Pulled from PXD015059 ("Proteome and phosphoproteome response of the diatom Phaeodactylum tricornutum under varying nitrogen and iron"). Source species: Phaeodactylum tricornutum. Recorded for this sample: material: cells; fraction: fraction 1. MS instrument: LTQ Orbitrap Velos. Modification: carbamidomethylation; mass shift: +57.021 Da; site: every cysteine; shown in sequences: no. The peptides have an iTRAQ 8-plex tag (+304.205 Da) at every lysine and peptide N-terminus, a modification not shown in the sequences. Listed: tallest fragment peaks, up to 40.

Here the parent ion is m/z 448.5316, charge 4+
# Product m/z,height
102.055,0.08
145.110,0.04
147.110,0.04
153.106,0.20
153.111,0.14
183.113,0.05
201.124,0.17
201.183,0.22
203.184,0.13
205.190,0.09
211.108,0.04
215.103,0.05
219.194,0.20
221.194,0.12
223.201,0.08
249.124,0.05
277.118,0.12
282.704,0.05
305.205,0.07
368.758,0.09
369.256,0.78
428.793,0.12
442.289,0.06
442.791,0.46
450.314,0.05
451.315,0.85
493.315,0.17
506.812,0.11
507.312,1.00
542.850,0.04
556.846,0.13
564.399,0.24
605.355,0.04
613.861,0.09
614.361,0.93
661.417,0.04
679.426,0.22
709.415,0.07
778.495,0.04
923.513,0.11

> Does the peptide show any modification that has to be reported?
No modification to report.

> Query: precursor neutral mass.
1790.097 Da. Working: subtract the proton mass 1.00728 from the m/z, then multiply by 4.

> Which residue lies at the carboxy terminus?
K = lysine.

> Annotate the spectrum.
451.315 y1; 564.399 y2; 282.704 y2^2; 679.426 y3; 556.846 b4^2; 614.361 b5^2; 661.417 y3-18; 605.355 b5-18^2

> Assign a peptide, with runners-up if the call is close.
#1 FLDKDLK (confidence 99%)

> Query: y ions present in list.
y1, y2 and y3.